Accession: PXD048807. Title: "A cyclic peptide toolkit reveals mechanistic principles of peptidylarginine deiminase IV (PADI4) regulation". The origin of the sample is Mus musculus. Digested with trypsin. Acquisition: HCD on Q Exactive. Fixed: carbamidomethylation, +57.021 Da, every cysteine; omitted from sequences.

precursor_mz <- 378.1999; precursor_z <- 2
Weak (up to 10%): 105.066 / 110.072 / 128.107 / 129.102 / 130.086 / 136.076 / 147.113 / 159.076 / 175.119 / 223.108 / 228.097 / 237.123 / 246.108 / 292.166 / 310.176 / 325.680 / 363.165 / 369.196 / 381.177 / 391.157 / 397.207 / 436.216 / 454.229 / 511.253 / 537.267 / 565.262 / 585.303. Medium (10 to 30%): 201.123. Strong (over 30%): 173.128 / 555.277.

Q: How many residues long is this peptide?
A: It contains 7 residues.

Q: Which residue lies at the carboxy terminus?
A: Lysine, symbol K.

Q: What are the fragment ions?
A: 173.128 (a2); 555.277 (y5); 201.123 (b2); 136.076 (immonium Y); 310.176 (y2); 129.102 (y1-H2O); 147.113 (y1); 454.229 (y4); 246.108 (internal TGS); 397.207 (y3); 130.086 (y1-NH3); 159.076 (internal TG); 537.267 (y5-H2O); 228.097 (internal TGS-H2O); 369.196 (prec-H2O++); 292.166 (y2-H2O); 436.216 (y4-H2O); 325.680 (y6-H2O++)

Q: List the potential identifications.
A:
- SITGSYK	99%

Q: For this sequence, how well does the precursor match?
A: Referenced to the computed m/z of 378.2003, the error is -1.2 ppm.